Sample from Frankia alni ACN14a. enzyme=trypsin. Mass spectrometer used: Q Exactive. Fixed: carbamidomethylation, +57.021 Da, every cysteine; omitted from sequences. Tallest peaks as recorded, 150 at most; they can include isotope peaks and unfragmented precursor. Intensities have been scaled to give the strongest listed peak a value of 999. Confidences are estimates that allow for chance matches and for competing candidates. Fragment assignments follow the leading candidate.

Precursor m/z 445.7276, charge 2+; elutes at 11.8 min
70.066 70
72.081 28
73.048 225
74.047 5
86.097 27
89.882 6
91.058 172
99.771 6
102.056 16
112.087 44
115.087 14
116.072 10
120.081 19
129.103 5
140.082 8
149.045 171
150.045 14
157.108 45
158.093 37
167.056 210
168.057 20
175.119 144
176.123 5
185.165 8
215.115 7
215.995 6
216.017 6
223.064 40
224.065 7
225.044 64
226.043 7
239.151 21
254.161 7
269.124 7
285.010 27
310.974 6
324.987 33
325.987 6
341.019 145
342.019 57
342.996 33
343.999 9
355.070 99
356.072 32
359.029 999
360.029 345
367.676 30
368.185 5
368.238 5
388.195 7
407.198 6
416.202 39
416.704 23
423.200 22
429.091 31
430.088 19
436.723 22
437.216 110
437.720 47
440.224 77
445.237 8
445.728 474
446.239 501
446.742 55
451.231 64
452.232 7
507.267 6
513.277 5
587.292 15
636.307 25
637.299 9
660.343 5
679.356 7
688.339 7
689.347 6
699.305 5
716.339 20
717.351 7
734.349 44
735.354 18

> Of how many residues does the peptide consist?
The peptide is 7 residues long.

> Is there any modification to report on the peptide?
No, none.

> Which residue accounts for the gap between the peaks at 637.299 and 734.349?
The match is proline (P): gap 97.050, residue mass 97.053.

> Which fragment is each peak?
y(1)+ +R (175.119) | y(3)+ +FE (451.231) | y(5)+ +AD (637.299) | y(6)+ +P (734.349) | y(6)++ (367.676) | b(2)+ +RP (254.161) | b(4)+ +AD (440.224) | b(5)+ +F (587.292) | b(6)+ +E (716.339) | y(1)-H2O+ (157.108) | y(1)-NH3+ (158.093) | b(4)-NH3+ (423.200) | b(6)-NH3+ (699.305) | a(6)+ (688.339) | parent-H2O++ (436.723) | parent-NH3++ (437.216) | parent++ (445.728) | Imm-P (70.066) | Imm-E (102.056) | Imm-R-NH3 (112.087) | Imm-F (120.081) | y(1)+ iso1 (176.123) | parent-NH3++ iso1 (437.720) | y(3)+ iso1 (452.232) | a(6)+ iso1 (689.347) | y(6)+ iso1 (735.354)

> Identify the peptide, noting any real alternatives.
RPADFER
Reliability: near certain